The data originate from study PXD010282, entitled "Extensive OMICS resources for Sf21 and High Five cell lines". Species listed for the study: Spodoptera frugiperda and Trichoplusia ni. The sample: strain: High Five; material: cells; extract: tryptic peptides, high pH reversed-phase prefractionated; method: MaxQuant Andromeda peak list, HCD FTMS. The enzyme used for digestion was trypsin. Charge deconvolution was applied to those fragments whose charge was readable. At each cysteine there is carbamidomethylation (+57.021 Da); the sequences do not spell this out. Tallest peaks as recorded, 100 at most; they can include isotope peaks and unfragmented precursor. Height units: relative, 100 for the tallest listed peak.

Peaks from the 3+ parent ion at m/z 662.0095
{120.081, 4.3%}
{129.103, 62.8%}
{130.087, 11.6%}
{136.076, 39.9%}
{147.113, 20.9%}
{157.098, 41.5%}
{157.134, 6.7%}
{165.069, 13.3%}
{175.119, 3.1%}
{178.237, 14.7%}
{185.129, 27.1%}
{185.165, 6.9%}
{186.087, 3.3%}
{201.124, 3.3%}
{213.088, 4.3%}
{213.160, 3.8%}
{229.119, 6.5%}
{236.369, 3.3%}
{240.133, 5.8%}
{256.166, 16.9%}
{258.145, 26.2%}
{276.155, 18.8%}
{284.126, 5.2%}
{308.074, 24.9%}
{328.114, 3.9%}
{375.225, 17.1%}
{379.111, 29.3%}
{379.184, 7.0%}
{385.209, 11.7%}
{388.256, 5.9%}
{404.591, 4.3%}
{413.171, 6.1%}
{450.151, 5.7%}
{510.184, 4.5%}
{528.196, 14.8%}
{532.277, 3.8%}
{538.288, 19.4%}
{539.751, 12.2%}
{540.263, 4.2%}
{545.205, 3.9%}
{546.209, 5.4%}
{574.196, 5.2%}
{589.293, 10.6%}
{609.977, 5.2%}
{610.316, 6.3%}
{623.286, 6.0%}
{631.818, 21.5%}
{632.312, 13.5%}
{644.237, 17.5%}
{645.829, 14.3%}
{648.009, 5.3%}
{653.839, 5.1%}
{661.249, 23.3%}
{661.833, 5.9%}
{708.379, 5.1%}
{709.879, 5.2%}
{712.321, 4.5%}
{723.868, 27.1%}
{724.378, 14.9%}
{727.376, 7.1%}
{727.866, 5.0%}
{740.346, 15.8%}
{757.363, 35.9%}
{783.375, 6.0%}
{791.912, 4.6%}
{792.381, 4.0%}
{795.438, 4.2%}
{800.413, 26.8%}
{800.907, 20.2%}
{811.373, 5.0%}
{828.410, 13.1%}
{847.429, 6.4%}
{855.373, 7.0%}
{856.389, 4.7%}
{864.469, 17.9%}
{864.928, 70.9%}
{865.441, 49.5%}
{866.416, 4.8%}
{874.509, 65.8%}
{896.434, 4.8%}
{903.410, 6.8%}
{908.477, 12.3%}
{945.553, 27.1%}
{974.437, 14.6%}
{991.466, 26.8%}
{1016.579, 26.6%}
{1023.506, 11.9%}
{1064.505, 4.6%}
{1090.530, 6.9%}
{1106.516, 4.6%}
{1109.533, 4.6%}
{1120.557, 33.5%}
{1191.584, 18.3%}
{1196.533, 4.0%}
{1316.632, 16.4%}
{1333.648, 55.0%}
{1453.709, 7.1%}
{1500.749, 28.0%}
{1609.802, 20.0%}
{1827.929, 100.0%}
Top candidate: (carb)-IVEVSRHPDADALYVEK
Confidence in the match: fairly high
Modified residues: carbamylation on the N-terminus
Calculated mass: 1983.0062 Da
Precursor error: +0.3 ppm
Explained intensity: 51%
Backbone bonds with an ion: 13 of 16
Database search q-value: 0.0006
Observed mass: 1983.007 Da
Order not fixed by the main ion series: S5-H7, A10-D11
Fragment annotation:
1827.929 → y16
864.928 → y15^2
129.103 → a1
1333.648 → b12
157.098 → b1
136.076 → immonium Y
1120.557 → y10
1500.749 → y13
185.129 → internal-AL
723.868 → b13^2
800.413 → y14^2
258.145 → y2-H2O
631.818 → b11^2
147.113 → y1
1609.802 → b14
538.288 → y4
276.155 → y2
864.469 → b7
375.225 → y3
256.166 → b2
1316.632 → b12-NH3
908.477 → y8
1023.506 → y9
385.209 → b3
130.087 → y1-NH3
157.134 → internal-AL-CO
229.119 → internal-VE
610.316 → y16^3 13C
609.977 → y16^3
284.126 → internal-PDA
213.088 → internal-PD
201.124 → internal-VE-CO